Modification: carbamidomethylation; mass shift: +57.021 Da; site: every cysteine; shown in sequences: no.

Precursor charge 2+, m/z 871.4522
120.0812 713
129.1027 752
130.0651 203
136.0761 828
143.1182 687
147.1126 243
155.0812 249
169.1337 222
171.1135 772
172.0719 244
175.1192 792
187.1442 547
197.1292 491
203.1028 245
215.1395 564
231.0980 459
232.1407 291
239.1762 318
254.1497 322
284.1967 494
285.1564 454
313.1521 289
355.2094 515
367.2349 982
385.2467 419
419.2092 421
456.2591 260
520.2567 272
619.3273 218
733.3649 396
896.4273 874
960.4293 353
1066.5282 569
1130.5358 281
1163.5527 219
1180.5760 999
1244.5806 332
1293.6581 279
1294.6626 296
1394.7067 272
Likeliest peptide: GLLTINGIYNYTPM[Oxidation]R
Posterior probability: 0.99
Monoisotopic mass: 1740.8869 Da
Mass error: +1.7 ppm
Share of listed intensity explained: 62%
Marked peaks: 175.12: y1; 419.21: y3; 520.26: y4; 960.43: y7; 1130.54: y9; 1244.58: y10; 171.11: b2; 284.20: b3; 385.25: b4; 355.21: y3-CH4SO; 456.26: y4-CH4SO; 619.33: y5-CH4SO; 733.36: y6-CH4SO; 896.43: y7-CH4SO; 1180.58: y10-CH4SO; 1293.66: y11-CH4SO; 1394.71: y12-CH4SO; 367.23: b4-H2O; 143.12: a2; 285.16: internal ING; 136.08: imm. Y; 1294.66: y11-CH4SO M+1

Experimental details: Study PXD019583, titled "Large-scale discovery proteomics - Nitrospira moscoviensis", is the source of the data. Species: Nitrospira moscoviensis. The proteins had been digested by trypsin. The experiment used Q Exactive as its mass spectrometer.